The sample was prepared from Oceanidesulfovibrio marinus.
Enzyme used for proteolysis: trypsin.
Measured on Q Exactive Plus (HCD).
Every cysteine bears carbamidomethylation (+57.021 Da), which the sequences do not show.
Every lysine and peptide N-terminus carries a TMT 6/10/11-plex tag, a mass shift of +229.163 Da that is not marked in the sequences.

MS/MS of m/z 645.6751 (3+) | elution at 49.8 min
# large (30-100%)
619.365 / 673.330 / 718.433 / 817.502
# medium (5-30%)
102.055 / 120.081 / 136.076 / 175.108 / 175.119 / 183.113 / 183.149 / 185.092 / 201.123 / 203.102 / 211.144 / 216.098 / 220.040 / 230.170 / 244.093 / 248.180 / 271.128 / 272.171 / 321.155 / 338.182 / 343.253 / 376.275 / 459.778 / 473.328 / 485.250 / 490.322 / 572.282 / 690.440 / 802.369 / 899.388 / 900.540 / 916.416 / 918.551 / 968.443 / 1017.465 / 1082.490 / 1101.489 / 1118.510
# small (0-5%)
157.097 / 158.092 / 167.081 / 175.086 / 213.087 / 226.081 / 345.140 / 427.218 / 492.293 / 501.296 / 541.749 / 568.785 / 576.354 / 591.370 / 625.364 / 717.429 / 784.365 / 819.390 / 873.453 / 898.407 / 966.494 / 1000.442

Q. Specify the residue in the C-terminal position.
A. It is arginine (R).

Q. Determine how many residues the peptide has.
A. Peptide length = 14 residues.

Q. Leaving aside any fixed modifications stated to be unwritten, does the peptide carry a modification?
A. No reportable modification.

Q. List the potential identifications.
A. LFEVVTTNETSFYR
Match confidence: confident, 99%
Alternatives: -

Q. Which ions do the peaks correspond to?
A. 102.06: Imm-E | 120.08: Imm-F | 136.08: Imm-Y | 158.09: y1-NH3 | 175.11: internal TT-CO | 175.12: y1 | 183.11: internal VT-H2O | 185.09: internal TT-H2O | 201.12: internal VT | 203.10: internal TT | 216.10: internal TN | 226.08: internal NE-H2O | 230.17: tag ion | 244.09: internal NE | 321.16: y2-NH3 | 338.18: y2 | 343.25: b1 | 345.14: internal TNE | 485.25: y3 | 490.32: b2 | 572.28: y4 | 591.37: a3 | 619.37: b3 | 673.33: y5 | 690.44: a4 | 718.43: b4 | 784.37: y6-H2O | 802.37: y6 | 817.50: b5 | 898.41: y7-H2O | 899.39: y7-NH3 | 900.54: b6-H2O | 916.42: y7 | 918.55: b6 | 1000.44: y8-NH3 | 1017.47: y8 | 1101.49: y9-NH3 | 1118.51: y9